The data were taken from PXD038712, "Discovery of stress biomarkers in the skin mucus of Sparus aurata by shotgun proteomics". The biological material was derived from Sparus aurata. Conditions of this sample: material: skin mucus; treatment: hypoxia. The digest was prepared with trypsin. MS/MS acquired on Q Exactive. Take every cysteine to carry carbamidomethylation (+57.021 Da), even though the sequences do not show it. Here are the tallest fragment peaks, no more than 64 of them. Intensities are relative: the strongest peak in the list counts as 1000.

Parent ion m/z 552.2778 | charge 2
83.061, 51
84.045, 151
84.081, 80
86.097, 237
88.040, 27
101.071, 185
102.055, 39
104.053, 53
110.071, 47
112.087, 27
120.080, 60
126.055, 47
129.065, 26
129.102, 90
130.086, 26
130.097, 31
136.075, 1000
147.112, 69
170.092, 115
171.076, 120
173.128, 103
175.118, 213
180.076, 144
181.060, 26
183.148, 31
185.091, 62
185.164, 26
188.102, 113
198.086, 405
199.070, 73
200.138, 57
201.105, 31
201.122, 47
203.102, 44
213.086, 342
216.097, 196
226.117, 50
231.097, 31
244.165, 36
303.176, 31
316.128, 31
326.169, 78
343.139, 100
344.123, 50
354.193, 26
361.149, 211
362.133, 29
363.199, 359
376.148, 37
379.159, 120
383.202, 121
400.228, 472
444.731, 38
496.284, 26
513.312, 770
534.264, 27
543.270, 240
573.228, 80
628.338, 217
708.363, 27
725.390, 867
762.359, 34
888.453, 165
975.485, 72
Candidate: QSYPDLPQR
P(correct): 99%
Lower-ranked matches: none
Modified residues: none
Molecular formula: C48H74N14O16
Error: +0.3 ppm
Share of listed intensity explained: 81%
Bond coverage: 8 of 8
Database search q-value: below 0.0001
Measured neutral mass: 1102.541 Da
Peak labels: immonium Y at 136.075; y6 at 725.390; y4 at 513.312; y3 at 400.228; b2-H2O at 198.086; y6++ at 363.199; internal PD at 213.086; prec-H2O++ at 543.270; immonium L/I at 86.097; y5 at 628.338; y1 at 175.118; b3-H2O at 361.149; b2 at 216.097; a1 at 101.071; y7 at 888.453; immonium Q-NH3 at 84.045; y3-NH3 at 383.202; b3 at 379.159; a2 at 188.102; b5-H2O at 573.228; internal PDL at 326.169; b2-NH3 at 199.070; y8 at 975.485; internal PD-CO at 185.091; internal PQ at 226.117; y7++ at 444.731; internal YPD at 376.148; y2 at 303.176; b3-NH3 at 362.133; immonium R-NH3 at 112.087; y6-NH3 at 708.363; immonium D at 88.040; y4-NH3 at 496.284; y6-H2O++ at 354.193